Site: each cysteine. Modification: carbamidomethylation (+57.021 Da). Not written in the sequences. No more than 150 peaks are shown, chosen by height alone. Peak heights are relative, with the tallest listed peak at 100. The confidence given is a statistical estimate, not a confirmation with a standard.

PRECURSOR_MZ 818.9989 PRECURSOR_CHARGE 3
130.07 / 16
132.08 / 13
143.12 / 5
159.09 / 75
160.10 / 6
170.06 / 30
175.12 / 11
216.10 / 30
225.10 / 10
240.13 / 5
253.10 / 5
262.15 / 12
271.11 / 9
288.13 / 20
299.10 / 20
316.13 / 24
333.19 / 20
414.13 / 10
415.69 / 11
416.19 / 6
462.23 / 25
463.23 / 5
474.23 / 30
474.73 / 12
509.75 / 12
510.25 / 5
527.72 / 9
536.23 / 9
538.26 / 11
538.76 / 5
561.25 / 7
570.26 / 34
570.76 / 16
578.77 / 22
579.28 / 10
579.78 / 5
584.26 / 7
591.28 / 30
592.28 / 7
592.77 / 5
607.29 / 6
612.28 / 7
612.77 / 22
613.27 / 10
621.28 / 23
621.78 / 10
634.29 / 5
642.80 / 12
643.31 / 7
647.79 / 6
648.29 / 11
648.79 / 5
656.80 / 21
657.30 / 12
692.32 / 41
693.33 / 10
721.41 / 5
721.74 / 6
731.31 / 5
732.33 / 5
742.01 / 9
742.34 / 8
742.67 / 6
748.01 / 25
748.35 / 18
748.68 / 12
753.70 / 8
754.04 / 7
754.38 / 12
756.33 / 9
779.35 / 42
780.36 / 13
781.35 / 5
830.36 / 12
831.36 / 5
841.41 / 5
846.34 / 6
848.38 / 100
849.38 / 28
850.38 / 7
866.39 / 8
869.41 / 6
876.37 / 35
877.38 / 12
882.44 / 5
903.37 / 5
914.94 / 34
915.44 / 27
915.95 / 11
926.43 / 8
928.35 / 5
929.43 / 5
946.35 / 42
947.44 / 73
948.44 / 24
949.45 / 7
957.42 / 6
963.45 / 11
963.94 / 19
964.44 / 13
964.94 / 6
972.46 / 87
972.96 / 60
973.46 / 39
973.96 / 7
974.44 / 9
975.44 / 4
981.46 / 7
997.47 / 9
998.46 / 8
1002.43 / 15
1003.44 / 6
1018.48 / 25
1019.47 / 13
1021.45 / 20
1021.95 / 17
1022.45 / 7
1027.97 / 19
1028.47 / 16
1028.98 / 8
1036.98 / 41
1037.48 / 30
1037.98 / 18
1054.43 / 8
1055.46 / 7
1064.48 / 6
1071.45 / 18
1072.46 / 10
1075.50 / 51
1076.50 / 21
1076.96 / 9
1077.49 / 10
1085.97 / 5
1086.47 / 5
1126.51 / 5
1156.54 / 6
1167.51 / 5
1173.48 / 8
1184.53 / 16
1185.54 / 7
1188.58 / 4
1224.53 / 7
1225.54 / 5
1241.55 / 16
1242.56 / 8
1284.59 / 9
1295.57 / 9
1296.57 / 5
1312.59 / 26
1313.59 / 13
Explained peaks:
175.12  y1 +R
262.15  y2 +S
333.19  y3 +A
462.23  y4 +E
591.28  y5 +E
692.32  y6 +T
779.35  y7 +S
946.35  y8 +S(+79.97)
1173.48  y11 +GAV
316.13  b2 +WE
731.31  b6
846.34  b7 +D
903.37  b8 +G
1002.43  b9 +V
848.38  y8-H3PO4
928.35  y8-H2O
947.44  y9-H3PO4
474.23  y9-H3PO4(2+)
1018.48  y10-H3PO4
509.75  y10-H3PO4(2+)
1075.50  y11-H3PO4
538.26  y11-H3PO4(2+)
1188.58  y12-H3PO4
963.94  y19-H3PO4(2+)
1021.45  y20-H3PO4(2+)
1085.97  y21-H3PO4(2+)
1071.45  b10-H3PO4
536.23  b10-H3PO4(2+)
1184.53  b11-H3PO4
1241.55  b12-H3PO4
621.28  b12-H3PO4(2+)
1312.59  b13-H3PO4
656.80  b13-H3PO4(2+)
288.13  a2
974.44  a9
416.19  int. DGSR
159.09  W immonium
160.10  W immonium iso1
463.23  y4 iso1
474.73  y9-H3PO4(2+) iso1
510.25  y10-H3PO4(2+) iso1
538.76  y11-H3PO4(2+) iso1
592.28  y5 iso1
621.78  b12-H3PO4(2+) iso1
657.30  b13-H3PO4(2+) iso1
693.33  y6 iso1
780.36  y7 iso1
781.35  y7 iso2
849.38  y8-H3PO4 iso1
850.38  y8-H3PO4 iso2
948.44  y9-H3PO4 iso1
949.45  y9-H3PO4 iso2
964.44  y19-H3PO4(2+) iso1
964.94  y19-H3PO4(2+) iso2
975.44  a9 iso1
1003.44  b9 iso1
1019.47  y10-H3PO4 iso1
1021.95  y20-H3PO4(2+) iso1
1022.45  y20-H3PO4(2+) iso2
1072.46  b10-H3PO4 iso1
1076.50  y11-H3PO4 iso1
1086.47  y21-H3PO4(2+) iso1
1185.54  b11-H3PO4 iso1
1242.56  b12-H3PO4 iso1
1313.59  b13-H3PO4 iso1
Suggested sequence: WEDGSRDGVS(+79.97)LGAVS(+79.97)STEEASR, 0.95
Formula: C93H149N29O45P2; Theoretical neutral mass: 2453.9738 Da; Share of listed intensity explained: 51%; Bond coverage: 14 of 21; Protein match: Small integral membrane protein 1 (SMIM1, B2RUZ4); Location: 13-34; Taxon: Homo sapiens; Observed mass: 2453.975 Da; Stretches of unproven order: W1-E2, D3-R6, S10-L11, G12-V14

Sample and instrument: The sample derives from Homo sapiens. Human Hsp90β phosphorylation at two linker serines was measured in cultured cell lines by targeted mass spectrometry, and compared across stresses, drugs and cellular compartments. Wild type and a non-phosphorylatable double alanine mutant were also compared for interacting proteins. Note that the instrument was Orbitrap Fusion.